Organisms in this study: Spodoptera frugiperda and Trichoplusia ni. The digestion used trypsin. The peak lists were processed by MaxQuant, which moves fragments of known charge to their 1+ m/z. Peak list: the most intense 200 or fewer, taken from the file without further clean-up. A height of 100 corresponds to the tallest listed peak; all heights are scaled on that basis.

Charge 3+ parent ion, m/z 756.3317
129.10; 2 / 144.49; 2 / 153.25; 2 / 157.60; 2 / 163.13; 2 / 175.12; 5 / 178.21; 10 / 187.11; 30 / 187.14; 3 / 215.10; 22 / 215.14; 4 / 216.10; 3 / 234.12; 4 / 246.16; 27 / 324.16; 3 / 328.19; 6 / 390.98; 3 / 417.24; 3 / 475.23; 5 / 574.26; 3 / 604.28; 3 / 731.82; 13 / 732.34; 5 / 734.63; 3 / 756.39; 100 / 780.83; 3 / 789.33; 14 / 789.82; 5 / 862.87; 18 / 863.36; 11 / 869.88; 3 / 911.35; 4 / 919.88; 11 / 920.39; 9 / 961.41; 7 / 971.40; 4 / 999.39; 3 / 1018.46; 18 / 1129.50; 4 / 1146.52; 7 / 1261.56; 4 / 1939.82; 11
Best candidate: DVLTNFDSNDQGNDKENDAR, probability 99%
Formula: C90H139N29O40
Monoisotopic mass: 2265.9734 Da
Mass error: -0.1 ppm
Share of listed intensity explained: 61%
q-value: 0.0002
Fragment assignments: y(1) = 175.12; y(2) = 246.16; y(4) = 475.23; y(5) = 604.28; y(9) = 1018.46; y(10) = 1146.52; y(11) = 1261.56; y(13)++ = 731.82; y(14)++ = 789.33; y(15)++ = 862.87; y(16)++ = 919.88; y(17) = 1939.82; b(2) = 215.10; b(3) = 328.19; y(10)-NH3 = 1129.50; y(14)-NH3++ = 780.83; y(16)-NH3++ = 911.35; y(17)-H2O++ = 961.41; a(2) = 187.11; int. LT-CO = 187.14; int. LT = 215.14; y(14)++ iso1 = 789.82; y(15)++ iso1 = 863.36; y(16)++ iso1 = 920.39